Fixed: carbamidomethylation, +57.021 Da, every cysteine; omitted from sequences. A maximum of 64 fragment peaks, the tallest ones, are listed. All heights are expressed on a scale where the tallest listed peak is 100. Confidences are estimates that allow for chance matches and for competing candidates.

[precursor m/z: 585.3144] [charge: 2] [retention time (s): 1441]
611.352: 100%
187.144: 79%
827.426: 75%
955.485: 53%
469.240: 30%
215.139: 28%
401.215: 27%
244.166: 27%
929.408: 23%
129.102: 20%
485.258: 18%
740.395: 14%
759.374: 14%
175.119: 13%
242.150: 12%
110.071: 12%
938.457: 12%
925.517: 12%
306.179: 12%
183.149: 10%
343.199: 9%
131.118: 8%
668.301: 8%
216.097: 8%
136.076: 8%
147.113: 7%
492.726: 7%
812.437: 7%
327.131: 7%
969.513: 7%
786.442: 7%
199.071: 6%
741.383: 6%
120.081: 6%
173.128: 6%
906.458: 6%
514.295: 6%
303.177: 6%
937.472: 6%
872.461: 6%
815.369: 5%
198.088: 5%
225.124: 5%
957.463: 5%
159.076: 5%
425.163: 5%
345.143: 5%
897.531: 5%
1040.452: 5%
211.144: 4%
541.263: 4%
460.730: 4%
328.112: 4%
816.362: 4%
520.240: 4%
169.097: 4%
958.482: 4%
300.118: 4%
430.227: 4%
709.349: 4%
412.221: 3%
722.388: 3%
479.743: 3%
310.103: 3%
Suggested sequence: TLQSEPLPER
Probability correct: 0.99
Precursor error: +4.7 ppm | Explained intensity: 64% | Bonds covered: 7 of 9 | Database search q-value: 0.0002 | Protein: Double-stranded RNA-binding protein Staufen homolog 1 (Stau1, Q9Z108) | Taxon: Mus musculus | Observed mass: 1168.614 Da | Residues whose order the peaks leave open: T1-L2, P8-E9
Explained peaks: y5 at 611.35, a2 at 187.14, y7 at 827.43, y8 at 955.49, y8-H2O 2+ at 469.24, b2 at 215.14, y3 at 401.22, y6 at 740.40, y1 at 175.12, int. LQ at 242.15, y8-NH3 at 938.46, y5 2+ at 306.18, int. PL-CO at 183.15, b3 at 343.20, int. QS at 216.10, int. QSE-H2O at 327.13, y4 at 514.30, y8-H2O at 937.47, int. QS-H2O at 198.09, int. QSE at 345.14, int. PL at 211.14, b5-H2O at 541.26, b4 at 430.23, b4-H2O at 412.22, y6-H2O at 722.39

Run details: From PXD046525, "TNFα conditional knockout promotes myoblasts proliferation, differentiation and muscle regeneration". Organism of origin: Mus musculus. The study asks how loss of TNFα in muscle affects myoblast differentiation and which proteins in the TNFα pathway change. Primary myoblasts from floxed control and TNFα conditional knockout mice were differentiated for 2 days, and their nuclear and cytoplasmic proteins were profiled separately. Conditions of this sample: material: primary myoblasts; genotype: floxed control (Tnf flox); time: 2 days differentiation; extract: cytoplasmic protein fraction. Digested with trypsin. The mass spectrometer used was Orbitrap Exploris 480, with HCD as the fragmentation method.